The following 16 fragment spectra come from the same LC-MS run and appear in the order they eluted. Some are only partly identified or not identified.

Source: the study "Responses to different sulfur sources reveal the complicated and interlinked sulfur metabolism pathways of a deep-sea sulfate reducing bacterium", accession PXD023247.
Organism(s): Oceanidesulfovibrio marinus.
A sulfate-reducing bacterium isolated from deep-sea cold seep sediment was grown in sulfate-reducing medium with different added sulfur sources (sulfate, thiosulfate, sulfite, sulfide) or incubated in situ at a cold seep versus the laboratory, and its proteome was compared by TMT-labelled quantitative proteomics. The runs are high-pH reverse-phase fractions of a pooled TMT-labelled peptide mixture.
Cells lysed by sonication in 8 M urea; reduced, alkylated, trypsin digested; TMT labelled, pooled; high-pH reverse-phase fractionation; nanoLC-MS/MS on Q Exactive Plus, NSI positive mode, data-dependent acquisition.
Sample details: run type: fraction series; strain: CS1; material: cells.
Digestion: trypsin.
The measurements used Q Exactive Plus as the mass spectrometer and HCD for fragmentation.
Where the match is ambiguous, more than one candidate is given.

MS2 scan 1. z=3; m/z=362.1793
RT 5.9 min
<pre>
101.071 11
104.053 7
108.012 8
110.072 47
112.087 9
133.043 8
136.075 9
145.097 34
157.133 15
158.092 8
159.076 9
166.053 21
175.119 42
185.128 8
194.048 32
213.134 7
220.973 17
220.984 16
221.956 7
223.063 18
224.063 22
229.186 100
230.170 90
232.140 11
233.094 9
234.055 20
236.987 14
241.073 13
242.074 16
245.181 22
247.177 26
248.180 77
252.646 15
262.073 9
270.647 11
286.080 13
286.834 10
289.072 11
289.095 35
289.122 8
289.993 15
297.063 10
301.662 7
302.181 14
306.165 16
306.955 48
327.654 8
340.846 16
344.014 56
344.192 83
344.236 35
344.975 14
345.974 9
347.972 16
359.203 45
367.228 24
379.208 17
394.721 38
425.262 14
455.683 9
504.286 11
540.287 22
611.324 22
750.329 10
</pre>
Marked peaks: 230.170 (cleaved tag), 110.072 (immonium H), 359.203 (b4 2+), 394.721 (b5 2+), 367.228 (b1), 166.053 (y1), 340.846 (prec-CH4SO 3+), 252.646 (b2 2+), 302.181 (b3 2+), 504.286 (b2), 233.094 (y2-CH4SO), 104.053 (immonium M)
Call: [+229.1629]-HHVNAMM[+15.9949]
Assignment confidence: likely
Could also be: [+229.1629]-HHVNAM[+15.9949]M (long shot)
The site of the modification is ambiguous.

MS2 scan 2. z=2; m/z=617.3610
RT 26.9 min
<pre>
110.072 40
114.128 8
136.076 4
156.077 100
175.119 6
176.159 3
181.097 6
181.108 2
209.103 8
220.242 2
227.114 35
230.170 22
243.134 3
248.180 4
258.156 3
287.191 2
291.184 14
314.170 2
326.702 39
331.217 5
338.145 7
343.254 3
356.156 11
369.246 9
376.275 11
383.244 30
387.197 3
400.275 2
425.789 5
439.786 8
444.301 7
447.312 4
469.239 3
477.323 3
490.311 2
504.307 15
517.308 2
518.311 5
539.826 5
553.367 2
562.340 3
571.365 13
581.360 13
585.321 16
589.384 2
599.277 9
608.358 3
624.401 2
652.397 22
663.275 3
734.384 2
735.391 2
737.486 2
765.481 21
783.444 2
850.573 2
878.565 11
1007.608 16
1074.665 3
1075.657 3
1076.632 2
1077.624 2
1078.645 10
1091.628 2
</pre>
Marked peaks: 156.077 (y1), 110.072 (immonium H), 326.702 (b4 2+), 227.114 (y2), 383.244 (b5 2+), 652.397 (b4), 230.170 (cleaved tag), 765.481 (b5), 1007.608 (b7), 504.307 (b7 2+), 581.360 (b3), 878.565 (b6), 356.156 (y3), 1078.645 (b8), 439.786 (b6 2+), 209.103 (y2-H2O), 444.301 (b2), 338.145 (y3-H2O), 331.217 (b1), 539.826 (b8 2+), 469.239 (y4), 243.134 (int. IE), 608.358 (prec-H2O 2+), 737.486 (a5), 553.367 (a3), 314.170 (int. IEA), 850.573 (a6), 624.401 (a4)
Call: [+229.1629]-TLHALIEAH
Assignment confidence: near certain
Could also be: none in contention

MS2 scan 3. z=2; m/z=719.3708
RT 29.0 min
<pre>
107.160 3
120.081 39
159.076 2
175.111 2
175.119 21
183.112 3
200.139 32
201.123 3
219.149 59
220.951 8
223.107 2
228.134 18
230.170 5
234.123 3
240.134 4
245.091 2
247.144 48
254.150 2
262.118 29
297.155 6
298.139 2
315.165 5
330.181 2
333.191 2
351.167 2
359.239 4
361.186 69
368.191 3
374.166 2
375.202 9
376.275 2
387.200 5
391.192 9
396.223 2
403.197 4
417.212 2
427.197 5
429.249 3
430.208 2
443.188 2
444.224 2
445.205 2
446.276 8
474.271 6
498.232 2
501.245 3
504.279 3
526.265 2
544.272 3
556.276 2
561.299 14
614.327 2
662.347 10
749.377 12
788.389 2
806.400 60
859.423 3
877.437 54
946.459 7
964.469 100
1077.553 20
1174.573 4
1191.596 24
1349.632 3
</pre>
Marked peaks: 964.469 (y10), 361.186 (b3), 806.400 (y8), 219.149 (a2), 877.437 (b9), 247.144 (b2), 120.081 (immonium F), 200.139 (int. NL-CO), 262.118 (int. FN), 1191.596 (y12), 175.119 (y1), 1077.553 (y11), 228.134 (int. NL), 561.299 (b5), 749.377 (y7), 662.347 (y6), 375.202 (int. FNL), 391.192 (y3), 446.276 (a4), 946.459 (y10-H2O), 474.271 (b4), 297.155 (int. NLS-H2O), 315.165 (int. NLS), 1174.573 (y12-NH3), 544.272 (b5-NH3), 183.112 (int. LS-H2O), 201.123 (int. LS), 859.423 (b9-H2O), 234.123 (int. FN-CO), 504.279 (y4), 374.166 (y3-NH3), 333.191 (a3), 788.389 (y8-H2O), 614.327 (b6-H2O), 159.076 (int. SA)
Call: VFNLSAGSTGLSER
Assignment confidence: near certain
Could also be: none in contention

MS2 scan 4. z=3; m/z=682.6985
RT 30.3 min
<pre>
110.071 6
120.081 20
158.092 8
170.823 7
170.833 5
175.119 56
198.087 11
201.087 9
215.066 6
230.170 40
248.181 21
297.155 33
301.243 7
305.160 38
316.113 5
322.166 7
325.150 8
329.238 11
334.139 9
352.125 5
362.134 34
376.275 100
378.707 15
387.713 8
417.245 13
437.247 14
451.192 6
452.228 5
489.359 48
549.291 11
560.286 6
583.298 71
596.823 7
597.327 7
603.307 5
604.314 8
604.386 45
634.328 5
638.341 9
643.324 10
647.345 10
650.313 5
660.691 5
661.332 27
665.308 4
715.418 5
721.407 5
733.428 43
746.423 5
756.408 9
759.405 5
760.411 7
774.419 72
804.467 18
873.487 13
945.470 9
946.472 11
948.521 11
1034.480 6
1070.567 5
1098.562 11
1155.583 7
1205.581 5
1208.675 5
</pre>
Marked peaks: 376.275 (y1), 774.419 (b5), 489.359 (y2), 604.386 (y3), 733.428 (y4), 230.170 (cleaved tag), 661.332 (b4), 804.467 (y5), 437.247 (y6-H2O 2+), 873.487 (b6), 948.521 (y7), 1098.562 (b9), 643.324 (b4-H2O), 201.087 (int. AE), 756.408 (b5-H2O), 325.150 (int. VD[-18.0106]GA), 1155.583 (b10), 560.286 (b3), 1070.567 (a9), 715.418 (y4-H2O), 746.423 (a5), 316.113 (int. AED)
Call: [+229.1629]-ENSTIVD[-18.0106]GAGSAEDIK[+229.1629]
Assignment confidence: very likely
Could also be: none in contention

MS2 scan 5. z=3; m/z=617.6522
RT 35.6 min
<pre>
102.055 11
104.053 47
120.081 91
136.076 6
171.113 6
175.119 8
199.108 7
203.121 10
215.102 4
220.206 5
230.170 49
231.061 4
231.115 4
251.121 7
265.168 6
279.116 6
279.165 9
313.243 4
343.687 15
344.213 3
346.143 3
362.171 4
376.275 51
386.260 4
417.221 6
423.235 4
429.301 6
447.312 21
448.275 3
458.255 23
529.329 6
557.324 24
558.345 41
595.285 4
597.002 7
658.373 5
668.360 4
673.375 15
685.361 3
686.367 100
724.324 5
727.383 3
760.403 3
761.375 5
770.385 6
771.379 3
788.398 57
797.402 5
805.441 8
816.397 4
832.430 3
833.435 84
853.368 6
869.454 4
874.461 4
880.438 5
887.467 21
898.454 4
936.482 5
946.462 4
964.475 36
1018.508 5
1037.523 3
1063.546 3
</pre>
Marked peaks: 686.367 (b4), 120.081 (immonium F), 833.435 (b5), 788.398 (y5), 376.275 (y1), 230.170 (cleaved tag), 104.053 (immonium M), 558.345 (y3), 964.475 (b6), 557.324 (b3), 458.255 (b2), 447.312 (y2), 887.467 (y6), 673.375 (y4), 102.055 (immonium E), 203.121 (int. MV-CO), 805.441 (a5), 251.121 (int. FM-CO), 529.329 (a3), 429.301 (y2-H2O), 279.116 (int. FM), 770.385 (y5-H2O), 1018.508 (y7), 658.373 (a4), 936.482 (a6), 231.061 (int. DD), 668.360 (b4-H2O), 215.102 (int. VD), 869.454 (y6-H2O), 231.115 (int. MV), 946.462 (b6-H2O), 346.143 (int. MVD), 771.379 (y5-NH3), 1063.546 (b7), 344.213 (b1)
Call: [+229.1629]-NNVEFMVDDE[-18.0106]AK[+229.1629]
Assignment confidence: very likely
Could also be: [+229.1629]-NNVEFMVDD[-18.0106]EAK[+229.1629] (long shot)
The site of the modification is ambiguous.

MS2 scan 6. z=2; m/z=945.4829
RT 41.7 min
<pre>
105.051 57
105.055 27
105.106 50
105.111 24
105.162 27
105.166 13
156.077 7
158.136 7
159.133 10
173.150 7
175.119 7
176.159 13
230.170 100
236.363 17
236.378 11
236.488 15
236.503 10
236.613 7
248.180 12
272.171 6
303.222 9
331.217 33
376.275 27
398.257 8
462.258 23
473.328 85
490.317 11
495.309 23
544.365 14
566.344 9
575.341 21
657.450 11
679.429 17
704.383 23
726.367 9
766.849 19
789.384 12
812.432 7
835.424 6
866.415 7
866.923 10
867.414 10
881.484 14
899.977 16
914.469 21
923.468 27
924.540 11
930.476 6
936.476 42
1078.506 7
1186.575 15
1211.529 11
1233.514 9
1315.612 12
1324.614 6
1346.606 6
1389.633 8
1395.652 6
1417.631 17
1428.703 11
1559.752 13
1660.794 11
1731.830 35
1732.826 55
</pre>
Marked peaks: 230.170 (cleaved tag), 473.328 (y2), 936.476 (prec-H2O 2+), 331.217 (b1), 376.275 (y1), 462.258 (b2), 704.383 (b4), 575.341 (b3), 1417.631 (b10), 1186.575 (y8), 544.365 (y3), 1559.752 (y11), 1315.612 (y9), 1428.703 (y10), 657.450 (y4), 303.222 (a1), 1233.514 (b8), 1389.633 (a10), 835.424 (b5), 1346.606 (b9)
Call: [+229.1629]-TMLEMC[+57.0215]SEIAPK[+229.1629] with a sodium ion in place of a proton (+21.982 Da); the site is not settled
Assignment confidence: very likely
Could also be: none in contention

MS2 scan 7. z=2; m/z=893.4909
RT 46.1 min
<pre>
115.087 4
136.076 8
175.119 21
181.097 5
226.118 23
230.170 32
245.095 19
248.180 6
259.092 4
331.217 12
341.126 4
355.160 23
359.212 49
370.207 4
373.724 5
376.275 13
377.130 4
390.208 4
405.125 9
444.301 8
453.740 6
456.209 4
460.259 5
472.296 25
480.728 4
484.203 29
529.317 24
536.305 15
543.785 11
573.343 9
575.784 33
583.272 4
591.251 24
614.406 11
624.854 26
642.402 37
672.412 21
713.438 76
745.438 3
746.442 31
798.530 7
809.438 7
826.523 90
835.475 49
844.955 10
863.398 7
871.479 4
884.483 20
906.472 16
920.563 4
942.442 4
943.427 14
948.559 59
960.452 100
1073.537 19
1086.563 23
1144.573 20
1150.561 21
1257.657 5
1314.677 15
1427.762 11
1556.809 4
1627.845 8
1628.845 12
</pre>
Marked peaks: 960.452 (y9), 826.523 (b6), 713.438 (b5), 359.212 (b1), 642.402 (b4), 230.170 (cleaved tag), 472.296 (b2), 529.317 (b3), 591.251 (y5-NH3), 175.119 (y1), 1144.573 (y11), 884.483 (prec-H2O 2+), 1073.537 (y10), 1314.677 (y13), 943.427 (y9-NH3), 331.217 (a1), 614.406 (a4), 1427.762 (y14), 444.301 (a2), 863.398 (y8), 798.530 (a6), 1257.657 (y12), 942.442 (y9-H2O), 480.728 (y9 2+), 390.208 (y4)
Call: [+229.1629]-ELGLALPPTGW[+31.9898]GSAR
Assignment confidence: very likely
Could also be: none in contention

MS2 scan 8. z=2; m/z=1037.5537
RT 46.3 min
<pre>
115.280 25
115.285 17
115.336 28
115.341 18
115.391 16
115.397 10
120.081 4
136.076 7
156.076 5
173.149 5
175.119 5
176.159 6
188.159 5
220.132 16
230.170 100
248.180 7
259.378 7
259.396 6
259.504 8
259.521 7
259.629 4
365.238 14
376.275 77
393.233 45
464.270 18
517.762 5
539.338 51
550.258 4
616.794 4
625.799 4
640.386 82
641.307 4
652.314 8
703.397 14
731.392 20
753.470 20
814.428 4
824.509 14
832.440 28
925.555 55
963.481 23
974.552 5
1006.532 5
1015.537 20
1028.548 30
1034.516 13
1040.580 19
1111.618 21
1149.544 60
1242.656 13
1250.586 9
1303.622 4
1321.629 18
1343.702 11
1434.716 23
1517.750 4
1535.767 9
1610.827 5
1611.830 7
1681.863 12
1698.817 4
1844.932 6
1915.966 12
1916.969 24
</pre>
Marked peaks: 230.170 (cleaved tag), 640.386 (y3), 376.275 (y1), 1149.544 (b9), 925.555 (y6), 539.338 (y2), 393.233 (b1), 1028.548 (prec-H2O 2+), 832.440 (b6), 1434.716 (b12), 963.481 (b7), 1111.618 (y8), 753.470 (y4), 731.392 (b5), 1040.580 (y7), 464.270 (b2), 1321.629 (b11), 824.509 (y5), 365.238 (a1), 703.397 (a5), 1034.516 (b8), 1242.656 (y9), 1681.863 (y14), 1343.702 (y10), 1250.586 (b10), 1535.767 (b13), 136.076 (immonium Y), 1611.830 (y13 13C), 1610.827 (y13), 1698.817 (b14), 1517.750 (b13-H2O), 1303.622 (b11-H2O), 814.428 (b6-H2O)
Call: [+229.1629]-YAD[-18.0106]GLTMADTAITYK[+229.1629]
Assignment confidence: very likely
Could also be: none in contention

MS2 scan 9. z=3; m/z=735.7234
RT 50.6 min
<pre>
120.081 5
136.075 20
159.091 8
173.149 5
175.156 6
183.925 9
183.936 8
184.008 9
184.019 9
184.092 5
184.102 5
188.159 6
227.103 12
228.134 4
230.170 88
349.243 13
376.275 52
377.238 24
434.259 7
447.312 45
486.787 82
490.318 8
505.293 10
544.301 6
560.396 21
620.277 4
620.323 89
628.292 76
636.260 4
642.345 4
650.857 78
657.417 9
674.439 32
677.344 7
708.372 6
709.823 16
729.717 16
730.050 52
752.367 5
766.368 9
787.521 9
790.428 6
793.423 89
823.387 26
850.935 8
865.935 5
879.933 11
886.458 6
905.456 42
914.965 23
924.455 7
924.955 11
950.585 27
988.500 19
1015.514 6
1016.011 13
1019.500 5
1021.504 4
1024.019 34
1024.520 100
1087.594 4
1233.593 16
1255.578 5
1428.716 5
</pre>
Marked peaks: 620.323 (b4), 793.423 (y12 2+), 230.170 (cleaved tag), 650.857 (y9 2+), 730.050 (prec-NH3 3+), 376.275 (y1), 447.312 (y2), 905.456 (b7), 674.439 (y4), 950.585 (y6), 377.238 (b1), 914.965 (y15 2+), 560.396 (y3), 136.075 (immonium Y), 729.717 (prec-H2O 3+), 349.243 (a1), 505.293 (b3), 657.417 (y4-NH3), 787.521 (y5), 850.935 (y13 2+), 677.344 (b5), 434.259 (b2), 886.458 (y14 2+), 790.428 (b6), 544.301 (y7 2+), 708.372 (y10 2+), 120.081 (immonium F), 1255.578 (b10), 1019.500 (b8), 642.345 (y9-NH3 2+), 228.134 (int. IN), 1087.594 (y7)
Call: [+229.1629]-FGADGLDNVDYINLAK[+229.1629] and a sodium ion in place of a proton (+21.982 Da), position not fixed by the fragments
Assignment confidence: very likely
Could also be: none in contention

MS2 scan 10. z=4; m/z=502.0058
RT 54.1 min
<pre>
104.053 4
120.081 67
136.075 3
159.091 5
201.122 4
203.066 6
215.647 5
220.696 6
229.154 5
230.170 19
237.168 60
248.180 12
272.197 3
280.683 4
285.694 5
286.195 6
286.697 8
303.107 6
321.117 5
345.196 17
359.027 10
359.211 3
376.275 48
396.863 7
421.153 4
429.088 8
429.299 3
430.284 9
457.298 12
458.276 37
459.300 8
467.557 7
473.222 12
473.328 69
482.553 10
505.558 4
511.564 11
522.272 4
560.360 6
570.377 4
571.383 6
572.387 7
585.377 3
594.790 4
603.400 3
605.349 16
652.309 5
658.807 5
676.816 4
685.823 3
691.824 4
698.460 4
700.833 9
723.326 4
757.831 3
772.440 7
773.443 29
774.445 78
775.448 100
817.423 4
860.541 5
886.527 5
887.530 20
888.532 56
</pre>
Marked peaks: 473.328 (y2), 120.081 (immonium F), 237.168 (y2 2+), 376.275 (y1), 458.276 (b2), 230.170 (cleaved tag), 345.196 (b1), 605.349 (b3), 700.833 (y11 2+), 430.284 (a2), 560.360 (y3), 652.309 (y10 2+), 280.683 (y3 2+), 817.423 (b5), 691.824 (y11-H2O 2+), 594.790 (y9 2+)
Call: [+229.1629]-DIFPDLFGSGESPK[+229.1629] plus a calcium ion in place of two protons (+37.947 Da), site not determined
Assignment confidence: very likely
Could also be: none in contention

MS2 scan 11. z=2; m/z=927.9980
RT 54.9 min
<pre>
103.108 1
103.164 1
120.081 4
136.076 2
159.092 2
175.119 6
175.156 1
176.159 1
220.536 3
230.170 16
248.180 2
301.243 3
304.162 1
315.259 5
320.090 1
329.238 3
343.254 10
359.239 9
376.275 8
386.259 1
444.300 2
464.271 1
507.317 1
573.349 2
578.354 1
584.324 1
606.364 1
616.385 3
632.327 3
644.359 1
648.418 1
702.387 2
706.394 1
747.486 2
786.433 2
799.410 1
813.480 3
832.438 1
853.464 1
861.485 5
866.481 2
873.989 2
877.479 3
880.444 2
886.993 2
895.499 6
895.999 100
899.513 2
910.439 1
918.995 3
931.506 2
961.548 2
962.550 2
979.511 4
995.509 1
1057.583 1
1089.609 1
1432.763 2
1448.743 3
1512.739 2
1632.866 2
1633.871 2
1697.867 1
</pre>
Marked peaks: 895.999 (prec-CH4SO 2+ 13C), 230.170 (cleaved tag), 343.254 (b1), 359.239 (y3), 895.499 (prec-CH4SO 2+), 175.119 (y1), 315.259 (a1), 120.081 (immonium F), 632.327 (y11-H2O 2+), 444.300 (b2), 573.349 (b3), 702.387 (b4)
Call: [+229.1629]-ITEETM[+15.9949]GLLFDLAR as its M+1 isotope
Assignment confidence: toss-up
Could also be: none in contention

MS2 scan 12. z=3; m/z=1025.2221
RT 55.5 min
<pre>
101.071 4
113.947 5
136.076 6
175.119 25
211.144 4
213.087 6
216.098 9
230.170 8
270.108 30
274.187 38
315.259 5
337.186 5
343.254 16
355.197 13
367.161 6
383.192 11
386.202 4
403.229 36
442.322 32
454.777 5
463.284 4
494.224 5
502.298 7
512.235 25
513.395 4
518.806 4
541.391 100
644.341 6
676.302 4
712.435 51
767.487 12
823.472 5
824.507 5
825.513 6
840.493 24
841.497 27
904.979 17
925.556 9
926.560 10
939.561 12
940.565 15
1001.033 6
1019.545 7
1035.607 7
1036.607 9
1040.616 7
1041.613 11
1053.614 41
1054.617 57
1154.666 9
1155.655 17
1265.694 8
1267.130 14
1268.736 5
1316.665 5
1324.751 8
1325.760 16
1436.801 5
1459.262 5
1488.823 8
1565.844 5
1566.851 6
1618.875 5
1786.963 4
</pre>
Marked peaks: 541.391 (b3), 712.435 (y6), 1053.614 (b8), 274.187 (y2), 403.229 (y3), 442.322 (b2), 270.108 (int. PDG), 175.119 (y1), 840.493 (y7), 904.979 (y16 2+), 343.254 (b1), 1267.130 (y23 2+), 939.561 (y8), 767.487 (b5), 383.192 (int. VPEG), 926.560 (b7 13C), 216.098 (int. NT), 925.556 (b7), 230.170 (cleaved tag), 1265.694 (b10), 1324.751 (y12), 1040.616 (y9), 1019.545 (prec-NH3 3+), 502.298 (y4), 1035.607 (b8-H2O), 213.087 (int. PD), 136.076 (immonium Y), 824.507 (b6), 823.472 (y7-NH3), 1316.665 (y24 2+), 315.259 (a1), 101.071 (immonium Q), 386.202 (y3-NH3), 513.395 (a3), 211.144 (int. PL)
Call: [+229.1629]-LVVPEGTQPDGLEYGLNTVQPLVEVR with a sodium ion in place of a proton (+21.982 Da); the site is not settled
Assignment confidence: very likely
Could also be: none in contention

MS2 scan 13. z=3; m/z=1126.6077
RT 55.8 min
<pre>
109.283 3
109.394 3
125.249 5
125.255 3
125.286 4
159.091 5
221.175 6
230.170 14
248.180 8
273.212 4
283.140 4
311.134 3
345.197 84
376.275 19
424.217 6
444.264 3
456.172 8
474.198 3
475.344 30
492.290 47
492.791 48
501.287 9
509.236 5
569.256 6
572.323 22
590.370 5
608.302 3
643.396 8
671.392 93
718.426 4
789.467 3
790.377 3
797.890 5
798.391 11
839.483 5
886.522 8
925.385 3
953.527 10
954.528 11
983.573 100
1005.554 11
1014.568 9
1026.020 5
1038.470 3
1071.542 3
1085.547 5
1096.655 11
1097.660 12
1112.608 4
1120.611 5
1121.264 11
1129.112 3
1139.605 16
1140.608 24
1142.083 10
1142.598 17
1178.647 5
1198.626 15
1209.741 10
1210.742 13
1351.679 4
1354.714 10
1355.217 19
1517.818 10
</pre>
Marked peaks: 983.573 (y7), 492.791 (y7 2+ 13C), 492.290 (y7 2+), 475.344 (y2), 376.275 (y1), 1355.217 (y23 2+ 13C), 230.170 (cleaved tag), 1210.742 (y9 13C), 1097.660 (y8 13C), 1096.655 (y8), 1005.554 (y17-H2O 2+), 1517.818 (y27 2+), 1209.741 (y9), 1354.714 (y23 2+), 1014.568 (y17 2+), 886.522 (y6), 590.370 (y3), 159.091 (immonium W), 509.236 (int. PPAQD), 1120.611 (y19 2+), 283.140 (int. PAN), 718.426 (y4), 789.467 (y5), 608.302 (int. PPAQDV)
Call: [+229.1629]-NGVAVPANWPDNELIGNGVIIPPAQDVK[+229.1629] with a sodium ion in place of a proton (+21.982 Da) (unlocalised)
Assignment confidence: toss-up
Could also be: none in contention

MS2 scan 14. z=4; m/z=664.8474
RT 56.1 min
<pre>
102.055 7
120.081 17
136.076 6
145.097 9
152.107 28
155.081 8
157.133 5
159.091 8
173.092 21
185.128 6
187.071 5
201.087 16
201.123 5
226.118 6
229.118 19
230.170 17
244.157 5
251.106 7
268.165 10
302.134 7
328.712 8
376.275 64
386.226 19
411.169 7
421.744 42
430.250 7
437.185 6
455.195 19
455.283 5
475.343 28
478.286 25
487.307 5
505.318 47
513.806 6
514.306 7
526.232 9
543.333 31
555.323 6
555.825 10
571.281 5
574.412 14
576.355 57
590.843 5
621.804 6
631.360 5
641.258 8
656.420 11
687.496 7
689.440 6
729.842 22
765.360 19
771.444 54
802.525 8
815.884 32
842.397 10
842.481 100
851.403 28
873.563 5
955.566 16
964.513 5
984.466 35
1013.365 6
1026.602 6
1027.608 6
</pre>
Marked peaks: 842.481 (b6), 376.275 (y1), 576.355 (y3), 771.444 (b5), 505.318 (y2), 815.884 (y13 2+), 543.333 (b3), 851.403 (y14 2+), 729.842 (y11 2+), 173.092 (int. AT), 765.360 (y12 2+), 229.118 (int. LD), 230.170 (cleaved tag), 955.566 (b7), 201.087 (int. AE), 656.420 (b4), 842.397 (y14-H2O 2+), 145.097 (int. AT-CO), 155.081 (int. AT-H2O), 430.250 (b2), 302.134 (int. TAE), 102.055 (immonium E), 185.128 (int. AI), 621.804 (y9 2+), 1027.608 (b8 13C), 689.440 (y4), 1026.602 (b8), 571.281 (y8 2+), 244.157 (y2-H2O 2+), 487.307 (y2-H2O), 157.133 (int. AI-CO), 187.071 (int. DA), 201.123 (int. LD-CO)
Call: [+229.1629]-EAILDAIATAESTGEEDIAEK[+229.1629] and a sodium ion in place of a proton (+21.982 Da), position not fixed by the fragments
Assignment confidence: very likely
Could also be: none in contention

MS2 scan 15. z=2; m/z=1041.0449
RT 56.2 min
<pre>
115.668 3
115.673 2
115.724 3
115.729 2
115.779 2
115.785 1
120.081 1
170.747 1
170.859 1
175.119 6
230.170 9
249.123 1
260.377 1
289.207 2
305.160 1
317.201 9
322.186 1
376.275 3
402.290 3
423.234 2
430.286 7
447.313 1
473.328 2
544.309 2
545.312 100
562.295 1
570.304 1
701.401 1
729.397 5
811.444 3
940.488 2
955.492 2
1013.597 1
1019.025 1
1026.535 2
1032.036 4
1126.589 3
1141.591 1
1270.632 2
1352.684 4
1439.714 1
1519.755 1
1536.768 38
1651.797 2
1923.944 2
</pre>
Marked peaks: 545.312 (b3), 1536.768 (y13), 230.170 (cleaved tag), 317.201 (b1), 430.286 (b2), 175.119 (y1), 729.397 (b5), 1352.684 (y11), 1032.036 (prec-H2O 2+), 811.444 (y6), 1126.589 (y9), 402.290 (a2), 955.492 (b7), 1651.797 (y14), 289.207 (a1), 1270.632 (b10), 940.488 (y7), 423.234 (y3), 570.304 (y4), 322.186 (y2), 1141.591 (b9), 305.160 (y2-NH3), 120.081 (immonium F), 1439.714 (y12), 249.123 (int. FT), 701.401 (a5)
Call: [+229.1629]-SLDPSPESVEQLFTFR
Assignment confidence: near certain
Could also be: none in contention

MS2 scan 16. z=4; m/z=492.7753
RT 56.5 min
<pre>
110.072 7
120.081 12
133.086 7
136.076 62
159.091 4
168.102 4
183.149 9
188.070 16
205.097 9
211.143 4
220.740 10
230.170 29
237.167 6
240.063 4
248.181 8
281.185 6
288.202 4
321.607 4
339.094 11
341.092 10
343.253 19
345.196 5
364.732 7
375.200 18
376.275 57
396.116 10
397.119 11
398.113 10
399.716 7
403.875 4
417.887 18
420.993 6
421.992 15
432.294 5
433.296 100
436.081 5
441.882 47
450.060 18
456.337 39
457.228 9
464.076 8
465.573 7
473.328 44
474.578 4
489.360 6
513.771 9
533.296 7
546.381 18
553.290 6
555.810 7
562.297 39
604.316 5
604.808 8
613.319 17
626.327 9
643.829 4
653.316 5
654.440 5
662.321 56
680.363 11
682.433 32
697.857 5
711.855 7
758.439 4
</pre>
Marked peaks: 433.296 (y2), 136.076 (immonium Y), 376.275 (y1), 456.337 (b2), 562.297 (y8 2+), 682.433 (b4), 230.170 (cleaved tag), 343.253 (b1), 546.381 (y3), 183.149 (int. LP-CO), 457.228 (y6 2+), 513.771 (y7 2+), 399.716 (y5 2+), 553.290 (y8-H2O 2+), 654.440 (a4), 211.143 (int. LP), 643.829 (y9 2+)
Call: [+229.1629]-ILPEYPIDDVLGK[+229.1629], carrying a calcium ion in place of two protons (+37.947 Da) at an undetermined site
Assignment confidence: very likely
Could also be: none in contention